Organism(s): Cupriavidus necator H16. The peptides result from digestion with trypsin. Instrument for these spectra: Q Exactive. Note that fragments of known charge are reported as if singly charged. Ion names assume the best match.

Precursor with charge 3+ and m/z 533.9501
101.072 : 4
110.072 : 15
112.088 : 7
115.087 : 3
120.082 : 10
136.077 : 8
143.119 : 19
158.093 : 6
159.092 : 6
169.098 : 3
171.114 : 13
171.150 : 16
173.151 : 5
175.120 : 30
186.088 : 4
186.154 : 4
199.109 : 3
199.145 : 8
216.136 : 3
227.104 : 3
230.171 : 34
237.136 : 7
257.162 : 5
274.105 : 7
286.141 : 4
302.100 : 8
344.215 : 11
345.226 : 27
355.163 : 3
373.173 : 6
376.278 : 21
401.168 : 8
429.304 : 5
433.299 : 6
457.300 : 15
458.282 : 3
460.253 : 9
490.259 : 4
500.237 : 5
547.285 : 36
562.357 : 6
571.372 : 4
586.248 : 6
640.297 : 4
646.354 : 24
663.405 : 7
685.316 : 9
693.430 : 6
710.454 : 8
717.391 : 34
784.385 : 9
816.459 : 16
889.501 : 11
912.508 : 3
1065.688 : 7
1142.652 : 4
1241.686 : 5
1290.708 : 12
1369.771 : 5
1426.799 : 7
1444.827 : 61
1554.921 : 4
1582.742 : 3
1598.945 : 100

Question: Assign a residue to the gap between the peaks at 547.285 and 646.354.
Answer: The peaks are 99.069 apart, matching valine (V) with residue mass 99.068.

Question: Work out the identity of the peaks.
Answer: 175.120 -> y1 +R, 345.226 -> y3 +AV, 460.253 -> y4 +D, 547.285 -> y5 +S, 646.354 -> y6 +V, 717.391 -> y7 +A, 816.459 -> y8 +V, 199.145 -> b2 +VV, 685.316 -> b7, 784.385 -> b8 +V, 158.093 -> y1-NH3, 257.162 -> y2-NH3, 171.150 -> a2, 274.105 -> SDA internal, 286.141 -> DAV internal, 302.100 -> DDA internal, 373.173 -> AVSD internal, 401.168 -> DDAV internal, 101.072 -> immonium Q, 112.088 -> immonium R-NH3

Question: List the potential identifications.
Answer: VVGQDDAVVAVSDAVR
Probability correct: 99%
Other possibilities: none in contention

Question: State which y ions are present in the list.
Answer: y1, y3, y4, y5, y6, y7 and y8.